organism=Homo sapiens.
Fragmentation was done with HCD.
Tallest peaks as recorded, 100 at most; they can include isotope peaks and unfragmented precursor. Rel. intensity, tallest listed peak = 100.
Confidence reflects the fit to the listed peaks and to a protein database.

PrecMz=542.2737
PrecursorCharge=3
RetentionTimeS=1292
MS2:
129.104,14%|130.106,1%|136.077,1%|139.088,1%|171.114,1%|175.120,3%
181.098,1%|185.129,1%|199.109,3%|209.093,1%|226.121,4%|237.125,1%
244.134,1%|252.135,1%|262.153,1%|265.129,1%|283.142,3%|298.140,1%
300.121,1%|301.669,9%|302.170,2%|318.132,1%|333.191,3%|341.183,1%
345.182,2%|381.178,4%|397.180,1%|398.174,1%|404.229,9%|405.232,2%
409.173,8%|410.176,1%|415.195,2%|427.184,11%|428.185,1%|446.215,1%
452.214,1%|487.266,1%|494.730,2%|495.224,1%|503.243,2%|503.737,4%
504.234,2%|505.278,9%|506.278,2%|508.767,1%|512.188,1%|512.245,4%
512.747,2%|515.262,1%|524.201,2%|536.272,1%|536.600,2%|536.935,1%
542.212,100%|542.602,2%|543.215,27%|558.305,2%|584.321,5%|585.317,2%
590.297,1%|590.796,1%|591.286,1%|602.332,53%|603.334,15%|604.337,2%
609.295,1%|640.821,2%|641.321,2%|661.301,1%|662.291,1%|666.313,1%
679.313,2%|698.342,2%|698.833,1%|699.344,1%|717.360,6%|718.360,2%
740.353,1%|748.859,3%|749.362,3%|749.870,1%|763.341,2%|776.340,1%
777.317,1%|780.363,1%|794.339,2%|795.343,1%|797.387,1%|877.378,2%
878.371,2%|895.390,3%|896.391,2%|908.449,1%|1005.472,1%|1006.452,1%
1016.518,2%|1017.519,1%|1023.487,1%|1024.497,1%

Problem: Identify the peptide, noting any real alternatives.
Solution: KTDTYGNKDPTAASR, probability 0.99

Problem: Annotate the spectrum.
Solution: 136.077 -> Y immonium; 171.114 -> int(PT-CO); 175.120 -> y1; 181.098 -> int(PT-H2O); 199.109 -> int(PT); 244.134 -> y5-H2O^2+; 262.153 -> y2; 300.121 -> int(TDT-H2O); 301.669 -> y6^2+; 302.170 -> y6^2+ isotope; 318.132 -> int(TDT); 333.191 -> y3; 341.183 -> int(KDP); 345.182 -> b3; 404.229 -> y4; 405.232 -> y4 isotope; 415.195 -> int(GNKD); 446.215 -> b8-NH3^2+; 487.266 -> y5-H2O; 503.243 -> b9-H2O^2+; 503.737 -> b9-NH3^2+; 505.278 -> y5; 506.278 -> y5 isotope; 508.767 -> y10^2+; 512.245 -> b9^2+; 512.747 -> b9^2+ isotope; 536.272 -> prec-H2O^3+; 536.600 -> prec-NH3^3+; 536.935 -> prec-NH3^3+ isotope; 584.321 -> y6-H2O; 590.297 -> y11^2+; 590.796 -> y11^2+ isotope; 591.286 -> b5-H2O; 602.332 -> y6; 603.334 -> y6 isotope; 604.337 -> y6 2nd isotope; 609.295 -> b5; 640.821 -> y12^2+; 641.321 -> y12^2+ isotope; 666.313 -> b6; 698.342 -> y13^2+; 717.360 -> y7; 718.360 -> y7 isotope; 740.353 -> y14-NH3^2+; 748.859 -> y14^2+; 749.362 -> y14^2+ isotope; 749.870 -> y14^2+ 2nd isotope; 780.363 -> b7; 908.449 -> b8; 1005.472 -> b9-H2O; 1006.452 -> b9-NH3; 1016.518 -> y10; 1017.519 -> y10 isotope; 1023.487 -> b9; 1024.497 -> b9 isotope

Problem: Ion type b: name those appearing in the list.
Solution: b3, b5, b6, b7, b8 and b9.

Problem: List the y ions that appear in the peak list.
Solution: y1, y2, y3, y4, y5, y6, y7, y10, y11, y12, y13 and y14.

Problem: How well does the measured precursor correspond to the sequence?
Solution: A theoretical m/z of 542.2690 puts the error at +8.6 ppm.

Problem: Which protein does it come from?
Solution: tRNA wybutosine-synthesizing protein 5 (TYW5, A2RUC4), residues 260 to 274.